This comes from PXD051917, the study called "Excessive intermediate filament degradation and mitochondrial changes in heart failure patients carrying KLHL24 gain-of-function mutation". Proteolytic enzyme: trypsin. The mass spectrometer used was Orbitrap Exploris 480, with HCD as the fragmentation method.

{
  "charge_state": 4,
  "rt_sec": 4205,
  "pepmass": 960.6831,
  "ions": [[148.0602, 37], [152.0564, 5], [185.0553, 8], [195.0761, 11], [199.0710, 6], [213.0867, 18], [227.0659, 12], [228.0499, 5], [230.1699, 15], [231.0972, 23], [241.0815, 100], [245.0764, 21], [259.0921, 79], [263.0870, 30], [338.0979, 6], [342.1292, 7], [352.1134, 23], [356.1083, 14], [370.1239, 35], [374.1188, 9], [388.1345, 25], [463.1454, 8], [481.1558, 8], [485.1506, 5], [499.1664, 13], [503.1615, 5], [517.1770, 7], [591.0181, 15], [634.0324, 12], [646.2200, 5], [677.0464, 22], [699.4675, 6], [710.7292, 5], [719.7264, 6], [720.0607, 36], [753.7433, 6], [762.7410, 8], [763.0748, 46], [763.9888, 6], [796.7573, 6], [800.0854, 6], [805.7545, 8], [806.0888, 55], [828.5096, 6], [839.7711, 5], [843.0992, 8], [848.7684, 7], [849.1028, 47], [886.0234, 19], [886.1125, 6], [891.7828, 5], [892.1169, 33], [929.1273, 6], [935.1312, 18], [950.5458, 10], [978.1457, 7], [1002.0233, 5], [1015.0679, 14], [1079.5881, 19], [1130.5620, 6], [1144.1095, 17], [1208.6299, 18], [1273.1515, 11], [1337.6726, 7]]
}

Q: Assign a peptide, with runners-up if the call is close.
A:
* (tmtpro)-K(tmtpro)K(tmtpro)VEEEDEEEEEEEEEEEEEEDE [99%]

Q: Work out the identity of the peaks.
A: 148.0602 (y(1)); 231.0972 (internal EE-CO); 241.0815 (internal EE-H2O); 245.0764 (y(2)-H2O); 259.0921 (internal EE); 263.0870 (y(2)); 370.1239 (internal EEE-H2O); 374.1188 (y(3)-H2O); 388.1345 (internal EEE); 503.1615 (y(4)-H2O); 517.1770 (internal EEEE); 591.0181 (b(7)^3); 634.0324 (b(8)^3); 677.0464 (b(9)^3); 699.4675 (b(4)^2); 720.0607 (b(10)^3); 763.0748 (b(11)^3); 763.9888 (b(5)^2); 806.0888 (b(12)^3); 828.5096 (b(6)^2); 849.1028 (b(13)^3); 886.0234 (b(7)^2); 892.1169 (b(14)^3); 935.1312 (b(15)^3); 950.5458 (b(8)^2); 978.1457 (b(16)^3); 1015.0679 (b(9)^2); 1079.5881 (b(10)^2); 1144.1095 (b(11)^2); 1208.6299 (b(12)^2); 1273.1515 (b(13)^2); 1337.6726 (b(14)^2)

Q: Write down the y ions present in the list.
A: y1 and y2.

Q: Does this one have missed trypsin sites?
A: No cut occurred after K1 and K2, so the count is 2.